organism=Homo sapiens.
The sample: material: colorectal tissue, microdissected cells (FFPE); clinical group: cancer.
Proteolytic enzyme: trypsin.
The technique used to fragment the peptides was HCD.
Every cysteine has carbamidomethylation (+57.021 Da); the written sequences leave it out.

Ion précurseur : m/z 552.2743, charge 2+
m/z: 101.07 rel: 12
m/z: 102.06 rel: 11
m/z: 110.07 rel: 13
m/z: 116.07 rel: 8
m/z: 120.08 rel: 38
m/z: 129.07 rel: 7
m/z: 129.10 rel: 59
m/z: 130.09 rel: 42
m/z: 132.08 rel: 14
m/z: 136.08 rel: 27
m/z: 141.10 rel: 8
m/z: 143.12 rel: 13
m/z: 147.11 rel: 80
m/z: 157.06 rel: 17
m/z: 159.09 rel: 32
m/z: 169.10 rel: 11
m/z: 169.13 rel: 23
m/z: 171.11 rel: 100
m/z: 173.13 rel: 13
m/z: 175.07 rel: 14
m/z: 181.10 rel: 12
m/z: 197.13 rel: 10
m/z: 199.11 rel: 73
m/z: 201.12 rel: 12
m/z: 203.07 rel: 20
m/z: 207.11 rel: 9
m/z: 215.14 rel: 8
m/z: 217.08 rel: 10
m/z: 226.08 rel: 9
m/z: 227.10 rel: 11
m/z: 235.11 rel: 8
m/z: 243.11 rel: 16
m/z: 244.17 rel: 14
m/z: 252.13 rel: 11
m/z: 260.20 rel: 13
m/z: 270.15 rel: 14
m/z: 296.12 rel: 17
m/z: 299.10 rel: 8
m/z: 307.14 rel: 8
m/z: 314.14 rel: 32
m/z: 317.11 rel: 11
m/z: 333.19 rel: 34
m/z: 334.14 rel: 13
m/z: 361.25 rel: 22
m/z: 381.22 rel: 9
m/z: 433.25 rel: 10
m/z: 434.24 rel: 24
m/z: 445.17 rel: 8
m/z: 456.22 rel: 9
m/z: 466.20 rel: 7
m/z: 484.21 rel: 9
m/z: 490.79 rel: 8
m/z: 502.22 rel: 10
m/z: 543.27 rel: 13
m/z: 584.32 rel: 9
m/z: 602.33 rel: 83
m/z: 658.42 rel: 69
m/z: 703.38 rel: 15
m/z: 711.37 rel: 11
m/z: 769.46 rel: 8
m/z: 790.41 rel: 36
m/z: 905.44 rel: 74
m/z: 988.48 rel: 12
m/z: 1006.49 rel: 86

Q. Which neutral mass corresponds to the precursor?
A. Applying (m/z − 1.00728) × 2 yields 1102.534 Da.

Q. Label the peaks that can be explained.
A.
y1-H2O: 129.10
y1-NH3: 130.09
int PA-CO: 141.10
y1: 147.11
imm. W: 159.09
int PA: 169.10
a2: 171.11
int DS-CO: 175.07
b2-H2O: 181.10
b2: 199.11
int DS: 203.07
int TD: 217.08
int TPA-H2O: 252.13
int TPA: 270.15
b3-H2O: 296.12
b3: 314.14
y2: 333.19
y3: 434.24
int PATW: 456.22
b5-H2O: 484.21
b5: 502.22
precursor-H2O^2: 543.27
y5-H2O: 584.32
y5: 602.33
y6: 703.38
y7: 790.41
y8: 905.44
y9-H2O: 988.48
y9: 1006.49

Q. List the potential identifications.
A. PTDSTPATWK - confident

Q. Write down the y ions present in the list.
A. y1, y2, y3, y5, y6, y7, y8 and y9.

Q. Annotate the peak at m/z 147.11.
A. The ion observed at m/z 147.11 is y1. It represents the last residue (K), charge 1+.

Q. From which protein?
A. H/ACA ribonucleoprotein complex subunit DKC1 (DKC1, O60832), residues 404 to 413.

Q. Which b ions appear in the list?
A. b2, b3 and b5.